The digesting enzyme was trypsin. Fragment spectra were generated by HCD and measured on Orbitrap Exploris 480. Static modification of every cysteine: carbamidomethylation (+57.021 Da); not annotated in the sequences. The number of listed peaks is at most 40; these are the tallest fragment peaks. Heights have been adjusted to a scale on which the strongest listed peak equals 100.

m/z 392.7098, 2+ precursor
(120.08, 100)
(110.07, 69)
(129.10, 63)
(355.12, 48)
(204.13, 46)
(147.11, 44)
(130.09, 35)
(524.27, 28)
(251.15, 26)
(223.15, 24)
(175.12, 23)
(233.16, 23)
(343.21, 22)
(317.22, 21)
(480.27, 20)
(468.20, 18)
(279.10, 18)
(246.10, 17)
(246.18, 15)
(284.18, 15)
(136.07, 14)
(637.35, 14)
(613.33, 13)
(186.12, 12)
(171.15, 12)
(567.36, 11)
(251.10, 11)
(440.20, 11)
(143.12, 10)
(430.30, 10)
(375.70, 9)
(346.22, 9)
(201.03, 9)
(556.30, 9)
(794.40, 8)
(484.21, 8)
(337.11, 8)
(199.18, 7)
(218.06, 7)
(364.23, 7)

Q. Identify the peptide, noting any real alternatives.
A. GCHIIGK - 99%

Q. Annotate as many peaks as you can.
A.
y1: 147.11
y2: 204.13
y3: 317.22
y4: 430.30
y5: 567.36
y5 2+: 284.18
b2: 218.06
b3: 355.12
b4: 468.20
y1-H2O: 129.10
y1-NH3: 130.09
y2-H2O: 186.12
b3-H2O: 337.11
a4: 440.20
internal-HII: 364.23
H immonium: 110.07

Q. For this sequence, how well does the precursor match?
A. m/z calculated: 392.7103. Resulting error: -1.4 ppm.

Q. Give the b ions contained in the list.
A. b2, b3 and b4.